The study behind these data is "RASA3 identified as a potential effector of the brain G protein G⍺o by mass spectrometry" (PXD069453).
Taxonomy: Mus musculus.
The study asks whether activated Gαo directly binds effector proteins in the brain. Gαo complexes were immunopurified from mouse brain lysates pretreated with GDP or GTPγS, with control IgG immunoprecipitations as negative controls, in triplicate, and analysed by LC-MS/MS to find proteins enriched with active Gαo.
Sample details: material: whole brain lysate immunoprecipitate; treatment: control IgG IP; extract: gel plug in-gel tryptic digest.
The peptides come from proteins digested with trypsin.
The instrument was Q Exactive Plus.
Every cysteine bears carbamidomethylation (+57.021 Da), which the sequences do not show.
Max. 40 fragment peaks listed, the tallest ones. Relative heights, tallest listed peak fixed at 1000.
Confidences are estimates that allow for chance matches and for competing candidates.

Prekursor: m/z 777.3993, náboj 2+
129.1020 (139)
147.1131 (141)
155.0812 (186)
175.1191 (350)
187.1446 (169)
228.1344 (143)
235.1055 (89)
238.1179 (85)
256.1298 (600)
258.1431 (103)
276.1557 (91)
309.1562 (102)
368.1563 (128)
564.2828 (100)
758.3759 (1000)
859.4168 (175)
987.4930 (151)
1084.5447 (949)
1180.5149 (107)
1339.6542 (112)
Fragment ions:
- y1, 175.1191
- y6, 564.2828
- y8, 758.3759
- y9, 859.4168
- y11, 987.4930
- y12, 1084.5447
- y15, 1339.6542
- a2, 187.1446
- PG internal, 155.0812
- PGT-H2O internal, 238.1179
- PGT internal, 256.1298
Suggested sequence: TLPGTPGATPPASGSSR (90%)
PTMs: none | Matched intensity: 79% | Bonds covered: 7 of 16 | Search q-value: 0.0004 | Protein match: Dystrophia myotonica WD repeat-containing protein (Dmwd, Q08274) | Location: 453-469 | Organism: Mus musculus